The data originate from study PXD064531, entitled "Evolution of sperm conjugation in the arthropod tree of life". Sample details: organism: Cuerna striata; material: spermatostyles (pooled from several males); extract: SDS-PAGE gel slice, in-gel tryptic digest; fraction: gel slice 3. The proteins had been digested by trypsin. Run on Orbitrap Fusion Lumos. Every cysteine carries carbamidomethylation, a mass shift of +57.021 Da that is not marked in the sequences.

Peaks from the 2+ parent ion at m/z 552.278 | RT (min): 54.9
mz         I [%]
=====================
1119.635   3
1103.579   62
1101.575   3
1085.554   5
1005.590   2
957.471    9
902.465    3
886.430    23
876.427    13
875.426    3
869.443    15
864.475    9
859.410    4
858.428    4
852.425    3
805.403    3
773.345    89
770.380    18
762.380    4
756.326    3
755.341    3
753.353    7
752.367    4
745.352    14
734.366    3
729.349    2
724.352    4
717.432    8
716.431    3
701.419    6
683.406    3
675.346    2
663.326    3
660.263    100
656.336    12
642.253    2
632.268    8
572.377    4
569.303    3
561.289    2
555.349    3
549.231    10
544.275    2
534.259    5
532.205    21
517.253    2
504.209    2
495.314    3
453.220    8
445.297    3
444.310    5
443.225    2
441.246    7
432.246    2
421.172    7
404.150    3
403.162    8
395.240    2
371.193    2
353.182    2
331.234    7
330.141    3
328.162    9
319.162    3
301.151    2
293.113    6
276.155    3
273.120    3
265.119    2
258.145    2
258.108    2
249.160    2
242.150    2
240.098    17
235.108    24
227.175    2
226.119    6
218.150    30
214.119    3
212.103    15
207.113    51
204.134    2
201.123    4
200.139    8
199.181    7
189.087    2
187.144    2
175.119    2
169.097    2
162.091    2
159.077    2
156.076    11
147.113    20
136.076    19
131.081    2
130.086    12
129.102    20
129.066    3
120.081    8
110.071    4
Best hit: SFVNSQLTAH (0.99)
Modifications: none; Calculated monoisotopic mass: 1102.5407 Da; Explained intensity: 19%; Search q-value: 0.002; Protein match: Uncharacterized protein (g.16397, A0A1B6FN05); Protein positions: 121-130; Neutral mass: 1102.541 Da; Peptide ends: one end was not made by the enzyme
Peak identities: 110.071 [H immonium]; 120.081 [F immonium]; 156.076 [y1]; 207.113 [a2]; 235.108 [b2]; 328.162 [y3]; 441.246 [y4]; 569.303 [y5]; 656.336 [y6]; 752.367 [y7-H2O]; 753.353 [y7-NH3]; 770.380 [y7]; 852.425 [y8-NH3]; 869.443 [y8]